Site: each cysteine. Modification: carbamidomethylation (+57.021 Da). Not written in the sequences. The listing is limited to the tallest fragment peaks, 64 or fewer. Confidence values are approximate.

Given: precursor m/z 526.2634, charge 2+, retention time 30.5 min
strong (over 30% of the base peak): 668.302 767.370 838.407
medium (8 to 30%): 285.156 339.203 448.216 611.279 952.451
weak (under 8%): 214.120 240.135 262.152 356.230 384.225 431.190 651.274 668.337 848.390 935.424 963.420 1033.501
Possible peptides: {"VNAVGYGESR": "99%"}
Modified residues: none; Molecular formula: C44H70N14O16; Calculated mass: 1050.5094 Da; Precursor mass error: +2.7 ppm; Explained intensity: 93%; Bond coverage: 7 of 9; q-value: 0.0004; Observed mass: 1050.512 Da; Stretches of unproven order: G7-E8, S9-R10
Assigned peaks: 214.120 b2+; 262.152 y2+; 285.156 b3+; 356.230 a4+; 384.225 b4+; 431.190 y4-NH3+; 448.216 y4+; 611.279 y5+; 651.274 y6-NH3+; 668.302 y6+; 767.370 y7+; 838.407 y8+; 935.424 y9-NH3+; 952.451 y9+

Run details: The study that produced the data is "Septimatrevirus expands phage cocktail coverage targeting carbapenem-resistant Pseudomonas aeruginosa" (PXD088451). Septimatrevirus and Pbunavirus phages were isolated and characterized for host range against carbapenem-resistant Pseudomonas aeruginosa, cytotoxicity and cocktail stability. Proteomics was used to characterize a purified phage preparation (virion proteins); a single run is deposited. The digestion used trypsin. Which instrument? timsTOF HT.